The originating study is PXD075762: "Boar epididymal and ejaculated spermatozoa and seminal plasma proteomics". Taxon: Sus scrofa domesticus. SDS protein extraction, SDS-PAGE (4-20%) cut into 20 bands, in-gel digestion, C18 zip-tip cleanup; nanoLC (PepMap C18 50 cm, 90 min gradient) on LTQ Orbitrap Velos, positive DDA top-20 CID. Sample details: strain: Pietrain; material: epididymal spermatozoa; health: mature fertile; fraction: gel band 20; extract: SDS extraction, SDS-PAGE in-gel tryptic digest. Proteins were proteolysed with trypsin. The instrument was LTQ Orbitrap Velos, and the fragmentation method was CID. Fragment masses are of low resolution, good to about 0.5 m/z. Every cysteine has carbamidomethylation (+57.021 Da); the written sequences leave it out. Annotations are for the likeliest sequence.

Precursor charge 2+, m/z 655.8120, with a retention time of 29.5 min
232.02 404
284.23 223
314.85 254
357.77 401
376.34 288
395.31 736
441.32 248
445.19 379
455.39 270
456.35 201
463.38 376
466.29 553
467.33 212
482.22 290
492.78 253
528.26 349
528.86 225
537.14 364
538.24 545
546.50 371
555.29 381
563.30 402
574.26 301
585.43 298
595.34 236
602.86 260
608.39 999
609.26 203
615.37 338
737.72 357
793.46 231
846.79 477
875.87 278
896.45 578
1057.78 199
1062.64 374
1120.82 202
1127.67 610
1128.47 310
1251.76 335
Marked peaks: 232.02 y2+; 395.31 y3+; 455.39 b5-H2O+; 466.29 y4+; 467.33 y4+ 13C; 528.26 y10++; 537.14 y5+; 574.26 b6+; 608.39 y6+; 609.26 y6+ 13C
Suggested sequence: LAACGTEAAAYGR
Match probability: 99%
PTMs: only the fixed ones
Formula: C54H87N17O19S
Calculated monoisotopic mass: 1309.6085 Da
Backbone bonds with an ion: 7 of 12
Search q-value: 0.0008
Observed mass: 1309.609 Da
Order taken from the database: L1-A3, C4-T6, G12-R13